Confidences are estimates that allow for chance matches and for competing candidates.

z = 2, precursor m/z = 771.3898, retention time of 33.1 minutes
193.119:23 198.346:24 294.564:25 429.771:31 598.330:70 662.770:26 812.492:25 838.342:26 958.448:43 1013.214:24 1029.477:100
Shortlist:
  SLAQIAC(cam)EAPPTQR 0.60
Measured neutral mass: 1540.765 Da
Ions assigned:
193.119 23 n/a
198.346 24 n/a
294.564 25 n/a
429.771 31 n/a
598.330 70 y5
662.770 26 n/a
812.492 25 n/a
838.342 26 n/a
958.448 43 y8
1013.214 24 n/a
1029.477 100 y9

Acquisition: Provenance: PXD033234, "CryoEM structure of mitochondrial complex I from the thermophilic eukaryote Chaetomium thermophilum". This one is from Thermochaetoides thermophila. Conditions of this sample: material: purified mitochondrial complex I. Cleavage enzyme: trypsin. The spectra come from Orbitrap Fusion Lumos, and fragmentation was by HCD.